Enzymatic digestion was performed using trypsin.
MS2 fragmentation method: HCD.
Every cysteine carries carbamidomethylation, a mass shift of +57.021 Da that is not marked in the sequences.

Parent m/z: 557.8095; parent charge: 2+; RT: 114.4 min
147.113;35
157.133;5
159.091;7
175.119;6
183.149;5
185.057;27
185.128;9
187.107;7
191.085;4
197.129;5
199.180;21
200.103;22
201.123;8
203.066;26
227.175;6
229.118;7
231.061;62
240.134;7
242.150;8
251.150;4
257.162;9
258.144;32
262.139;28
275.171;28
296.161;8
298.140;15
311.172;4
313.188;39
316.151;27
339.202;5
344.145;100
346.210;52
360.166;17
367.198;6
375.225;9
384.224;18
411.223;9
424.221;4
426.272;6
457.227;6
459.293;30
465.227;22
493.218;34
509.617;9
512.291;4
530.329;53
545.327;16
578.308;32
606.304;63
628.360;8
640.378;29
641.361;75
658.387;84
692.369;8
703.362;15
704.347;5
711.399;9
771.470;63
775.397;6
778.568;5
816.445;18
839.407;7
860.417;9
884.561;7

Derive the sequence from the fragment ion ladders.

In neutral form, the 2+ precursor at m/z 557.8095 has a mass of 1113.604 Da.

Series: y; read from: C-terminus; start: water plus a proton (19.018):
y1 147.113: +128.095 = K
y2 275.171: +128.058 = Q
y3 346.210: +71.039 = A
y4 459.293: +113.083 = L/I
y5 530.329: +71.036 = A
y6 658.387: +128.058 = Q
y7 771.470: +113.083 = L/I
y8 884.561: +113.091 = L/I
The last y ion falls 230.05 short of MH+, which corresponds to possibly D + D

Starting from a proton (1.007), the b series reads from the N-terminus:
b2 231.061: +230.054 = possibly D + D
b3 344.145: +113.084 = L/I
b4 457.227: +113.082 = L/I

So far the sequence reads [230.054]LLQALAQK, with masses in place of the unread parts. I and L are not distinguished.

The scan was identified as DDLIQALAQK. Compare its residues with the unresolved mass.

230.054 = DD (calculated 230.054)
Calculated mass 1113.603 Da; observed 1113.604 Da.

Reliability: high, 99%
Fragment annotation: y(1) (147.113); y(2) (275.171); y(3) (346.210); y(4) (459.293); y(5) (530.329); y(6) (658.387); y(7) (771.470); y(8) (884.561); b(2) (231.061); b(3) (344.145); b(4) (457.227); y(2)-H2O (257.162); y(2)-NH3 (258.144); y(6)-NH3 (641.361); a(2) (203.066); a(3) (316.151); int. AL-CO (157.133); int. AL (185.128); int. LI-CO (199.180); int. QA (200.103); int. DL-CO (201.123); int. LI (227.175); int. DL (229.118); int. IQ (242.150); int. IQA (313.188); int. QALA (384.224); int. LIQA (426.272)